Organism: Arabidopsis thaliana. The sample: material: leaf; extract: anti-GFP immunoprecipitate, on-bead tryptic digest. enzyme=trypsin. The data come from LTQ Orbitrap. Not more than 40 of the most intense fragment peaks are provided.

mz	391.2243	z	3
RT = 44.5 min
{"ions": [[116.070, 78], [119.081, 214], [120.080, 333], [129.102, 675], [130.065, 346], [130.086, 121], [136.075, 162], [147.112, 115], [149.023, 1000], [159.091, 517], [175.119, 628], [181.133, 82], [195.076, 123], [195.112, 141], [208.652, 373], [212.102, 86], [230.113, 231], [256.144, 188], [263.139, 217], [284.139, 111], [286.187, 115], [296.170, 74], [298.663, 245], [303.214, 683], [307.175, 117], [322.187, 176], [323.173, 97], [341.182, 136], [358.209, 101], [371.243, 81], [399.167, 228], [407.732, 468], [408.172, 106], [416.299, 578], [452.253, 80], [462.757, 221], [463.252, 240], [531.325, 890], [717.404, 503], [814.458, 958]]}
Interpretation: KTQPWDIKR [99%]
Molecular formula: C53H86N16O14; Precursor mass error: +0.1 ppm; Intensity explained: 61%; Cleavages seen: 6 of 8; Residues whose order the peaks leave open: K1-Q3
Peak assignments:
175.119	y1
303.214	y2
416.299	y3
208.652	y3(2+)
531.325	y4
717.404	y5
814.458	y6
407.732	y6(2+)
358.209	b3
286.187	y2-17
462.757	y7-18(2+)
463.252	y7-17(2+)
341.182	b3-17
212.102	int. TQ-18
230.113	int. TQ
256.144	int. PW-28
284.139	int. PW
399.167	int. PWD
159.091	imm(W)